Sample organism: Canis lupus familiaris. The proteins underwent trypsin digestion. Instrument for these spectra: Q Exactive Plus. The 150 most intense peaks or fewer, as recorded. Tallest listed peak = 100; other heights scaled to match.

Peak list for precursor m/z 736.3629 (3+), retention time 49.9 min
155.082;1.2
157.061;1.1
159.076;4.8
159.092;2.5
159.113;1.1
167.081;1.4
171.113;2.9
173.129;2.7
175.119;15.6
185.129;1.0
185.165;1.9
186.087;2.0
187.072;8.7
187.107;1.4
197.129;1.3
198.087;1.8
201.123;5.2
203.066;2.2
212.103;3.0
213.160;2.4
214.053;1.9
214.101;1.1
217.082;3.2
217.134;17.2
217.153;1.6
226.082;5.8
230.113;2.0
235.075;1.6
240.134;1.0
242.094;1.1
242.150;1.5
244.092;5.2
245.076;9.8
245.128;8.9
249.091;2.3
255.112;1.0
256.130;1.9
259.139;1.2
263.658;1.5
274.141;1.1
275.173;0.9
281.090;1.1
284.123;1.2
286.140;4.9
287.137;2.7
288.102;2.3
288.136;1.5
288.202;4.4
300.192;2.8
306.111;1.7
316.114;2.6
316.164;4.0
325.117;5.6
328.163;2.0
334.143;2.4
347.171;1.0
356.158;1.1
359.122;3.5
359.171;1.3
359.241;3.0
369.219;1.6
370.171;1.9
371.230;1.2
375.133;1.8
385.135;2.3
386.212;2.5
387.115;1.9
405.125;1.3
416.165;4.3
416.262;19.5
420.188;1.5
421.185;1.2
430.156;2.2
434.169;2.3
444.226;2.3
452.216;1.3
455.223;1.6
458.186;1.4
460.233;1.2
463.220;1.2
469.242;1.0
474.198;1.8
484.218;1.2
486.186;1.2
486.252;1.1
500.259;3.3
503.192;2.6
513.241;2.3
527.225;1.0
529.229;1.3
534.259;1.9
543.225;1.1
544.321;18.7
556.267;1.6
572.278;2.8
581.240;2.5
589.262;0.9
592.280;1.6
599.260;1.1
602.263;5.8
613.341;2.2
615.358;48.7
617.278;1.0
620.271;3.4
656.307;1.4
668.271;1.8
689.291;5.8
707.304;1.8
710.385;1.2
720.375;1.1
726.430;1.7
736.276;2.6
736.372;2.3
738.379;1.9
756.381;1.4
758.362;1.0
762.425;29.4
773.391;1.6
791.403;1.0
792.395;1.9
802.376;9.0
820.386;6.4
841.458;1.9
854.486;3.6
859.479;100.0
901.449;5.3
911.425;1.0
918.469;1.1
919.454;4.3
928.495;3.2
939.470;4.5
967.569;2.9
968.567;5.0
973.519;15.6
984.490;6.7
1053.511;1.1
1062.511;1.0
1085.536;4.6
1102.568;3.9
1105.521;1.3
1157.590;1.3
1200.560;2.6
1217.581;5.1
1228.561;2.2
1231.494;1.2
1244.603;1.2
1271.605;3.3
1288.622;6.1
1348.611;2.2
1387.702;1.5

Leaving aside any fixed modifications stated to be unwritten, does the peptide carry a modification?
Yes, it bears oxidation on M5.

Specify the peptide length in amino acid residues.
Its length is 22 residues.

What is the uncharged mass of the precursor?
The calculation (m/z − 1.00728) × 3 returns 2206.067 Da.

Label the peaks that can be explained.
159.076 (GT internal); 159.113 (SV-28 internal); 171.113 (VA internal); 173.129 (SL-28 internal); 175.119 (y1); 185.129 (AL internal); 185.165 (LV-28 internal); 186.087 (b3); 187.072 (AD internal); 187.107 (SV internal); 201.123 (SL internal); 212.103 (NP internal); 213.160 (LV internal); 217.082 (DE-28 internal); 217.134 (PF-28 internal); 226.082 (EN-18 internal); 230.113 (AGT internal); 235.075 (M[Oxidation]S internal); 242.150 (GAL internal); 244.092 (EN internal); 245.076 (DE internal); 245.128 (PF internal); 249.091 (TM[Oxidation] internal); 256.130 (SVS-18 internal); 259.139 (a4); 274.141 (SVS internal); 286.140 (VAD internal); 287.137 (b4); 288.102 (GTM[Oxidation]-18 internal); 288.202 (y2); 300.192 (VSL internal); 306.111 (GTM[Oxidation] internal); 316.114 (ADE internal); 316.164 (PFA internal); 328.163 (AQGA internal); 334.143 (M[Oxidation]SV internal); 347.171 (FAQ internal); 359.122 (DEN internal); 359.171 (NPF internal); 359.241 (y3); 370.171 (b5-64); 371.230 (SLVA internal); 416.165 (b5-18); 416.262 (y4); 430.156 (ADEN internal); 434.169 (b5); 444.226 (PFAQ internal); 503.192 (b6-18); 544.321 (y5); 592.280 (a7); 602.263 (b7-18); 615.358 (y6); 620.271 (b7); 689.291 (b8-18); 707.304 (b8); 762.425 (y7); 792.395 (a9); 802.376 (b9-18); 820.386 (b9); 859.479 (y8); 901.449 (b10-18); 919.454 (b10); 973.519 (y9); 1085.536 (y10-17); 1102.568 (y10); 1105.521 (b12); 1200.560 (y11-17); 1217.581 (y11); 1271.605 (y12-17); 1288.622 (y12); 1348.611 (b14); 1387.702 (y13)

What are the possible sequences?
GAGTM[Oxidation]SVSLVADENPFAQGALR (99%)

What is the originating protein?
Gelsolin (GSN, Q3SX14, Bos taurus), residues 255 to 276 (not unique: other genes encoding it, 1).

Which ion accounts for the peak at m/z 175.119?
m/z: 175.119 | Ion: y1 | Description: the last residue (R), charge 1+

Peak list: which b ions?
b3, b4, b5, b7, b8, b9, b10, b12 and b14.